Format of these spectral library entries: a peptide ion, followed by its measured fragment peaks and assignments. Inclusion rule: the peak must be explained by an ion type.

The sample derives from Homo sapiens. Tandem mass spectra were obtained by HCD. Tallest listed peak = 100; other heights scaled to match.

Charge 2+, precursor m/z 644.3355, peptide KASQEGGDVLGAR
```
1088.532, 100 <y11>
744.399, 87 <y8>
1159.569, 76 <y12>
873.441, 59 <y9>
515.330, 50 <y5>
635.826, 47 <precursor-NH3++>
635.330, 33 <precursor-H2O++>
1001.501, 24 <y10>
773.341, 21 <b8>
200.139, 21 <b2>
175.119, 16 <y1>
303.177, 15 <y3>
984.480, 13 <y10-NH3>
687.375, 13 <y7>
416.262, 12 <y4>
1070.525, 11 <y11-H2O>
544.273, 11 <b5>
216.098, 10 <SQ internal>
398.204, 9 <b4-NH3>
287.171, 8 <b3>
855.426, 8 <y9-H2O>
527.246, 8 <b5-NH3>
1071.508, 7 <y11-NH3>
183.113, 6 <b2-NH3>
182.128, 6 <b2-H2O>
345.140, 6 <SQE internal>
630.353, 6 <y6>
286.150, 6 <y3-NH3>
872.407, 5 <b9>
1113.558, 4 <b12>
171.112, 4 <LG internal>
415.230, 4 <b4>
1142.547, 2 <y12-NH3>
968.464, 2 <b10-NH3>
1042.516, 2 <b11>
492.244, 2 <y10-H2O++>
983.488, 2 <y10-H2O>
399.235, 2 <y4-NH3>
269.160, 2 <b3-H2O>
158.092, 2 <y1-NH3>
270.146, 2 <b3-NH3>
397.218, 2 <b4-H2O>
536.259, 2 <y11-NH3++>
```
Probability: 0.99

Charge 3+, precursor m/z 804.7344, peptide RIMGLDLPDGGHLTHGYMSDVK
```
1084.009, 100 <b20++>
246.182, 91 <y2>
686.366, 86 <b6>
1011.530, 53 <b9>
631.820, 50 <b12++>
147.113, 39 <y1>
1037.474, 38 <y9>
701.333, 37 <y13++>
799.058, 31 <precursor-NH3+++>
1125.569, 30 <b11>
110.072, 30 <Imm-H>
129.103, 30 <y1-H2O>
799.373, 27 <y7>
936.427, 27 <y8>
130.087, 22 <y1-NH3>
1150.556, 20 <y10>
798.731, 18 <precursor-H2O+++>
917.455, 17 <b17++>
136.076, 15 <Imm-Y>
738.884, 14 <b14++>
863.916, 14 <y16++>
1133.542, 13 <b21++>
835.925, 13 <b16++>
729.880, 12 <b14-H2O++>
448.237, 11 <y4>
1075.007, 11 <b20-H2O++>
644.316, 9 <y11++>
228.171, 9 <y2-H2O>
742.350, 9 <y6>
1262.621, 8 <b12>
982.973, 8 <b18++>
669.337, 8 <b6-NH3>
579.279, 7 <y5>
798.401, 7 <b15-H2O++>
1068.544, 6 <b10>
361.208, 6 <y3>
```
Probability: 0.99

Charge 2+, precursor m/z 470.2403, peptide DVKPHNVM
```
187.108, 100 <a2>
597.280, 40 <y5>
215.103, 36 <b2>
577.315, 34 <b5>
725.382, 22 <y6>
150.059, 18 <y1>
448.231, 11 <PHNV internal>
249.127, 11 <y2>
235.120, 10 <PH internal>
559.300, 8 <b5-H2O>
186.124, 7 <NV-CO internal>
349.165, 7 <PHN internal>
214.119, 6 <NV internal>
500.230, 6 <y4>
110.072, 5 <Imm-H>
228.174, 3 <VK internal>
```
Probability: 0.99